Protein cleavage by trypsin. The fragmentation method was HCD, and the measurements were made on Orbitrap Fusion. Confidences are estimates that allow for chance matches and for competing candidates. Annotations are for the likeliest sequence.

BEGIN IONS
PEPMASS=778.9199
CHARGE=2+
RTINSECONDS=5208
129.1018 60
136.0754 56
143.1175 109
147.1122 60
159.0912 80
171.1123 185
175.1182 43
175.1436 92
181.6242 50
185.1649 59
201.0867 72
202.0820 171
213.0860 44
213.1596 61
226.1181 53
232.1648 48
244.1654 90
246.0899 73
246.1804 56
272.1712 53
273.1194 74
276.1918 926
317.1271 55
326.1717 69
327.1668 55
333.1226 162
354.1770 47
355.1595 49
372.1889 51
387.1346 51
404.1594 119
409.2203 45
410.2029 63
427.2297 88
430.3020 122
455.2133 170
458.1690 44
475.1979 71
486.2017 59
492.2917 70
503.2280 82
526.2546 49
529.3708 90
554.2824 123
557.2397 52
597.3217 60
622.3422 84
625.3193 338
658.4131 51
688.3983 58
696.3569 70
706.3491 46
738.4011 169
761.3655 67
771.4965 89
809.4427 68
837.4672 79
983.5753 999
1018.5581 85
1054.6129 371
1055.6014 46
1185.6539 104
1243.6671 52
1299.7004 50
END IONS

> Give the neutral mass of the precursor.
1555.825 Da. Working: subtract the proton mass 1.00728 from the m/z, then multiply by 2.

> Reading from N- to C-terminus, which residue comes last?
Lysine, written K.

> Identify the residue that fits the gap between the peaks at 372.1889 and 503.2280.
The gap is 131.0391, which matches methionine (M), residue mass 131.0405.

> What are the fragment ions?
y1+: 147.1122
y2+: 246.1804
y4+: 430.3020
y5+: 529.3708
y6+: 658.4131
y7+: 771.4965
y9+: 983.5753
y9++: 492.2917
y10+: 1054.6129
y11+: 1185.6539
y12+: 1299.7004
b2+: 171.1123
b4+: 372.1889
b5+: 503.2280
y1-H2O+: 129.1018
b4-H2O+: 354.1770
b4-NH3+: 355.1595
b5-NH3+: 486.2017
b6-NH3+: 557.2397
a2+: 143.1175
internal ASN: 273.1194
internal NMA: 317.1271
internal PDL: 326.1717
internal SNM: 333.1226
internal ASNM: 404.1594
internal PDLE: 455.2133
internal PDLEV: 554.2824
internal PDLEVA: 625.3193

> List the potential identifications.
VASNMAPDLEVAIVK (confident, 99%)

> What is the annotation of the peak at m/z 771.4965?
For m/z 771.4965, the assignment is y7+: the last 7 residues (LEVAIVK), charge 1+.

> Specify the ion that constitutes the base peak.
At m/z 983.5753 the ion is y9+, which denotes the last 9 residues (PDLEVAIVK), charge 1+.

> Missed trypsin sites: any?
Count: 0.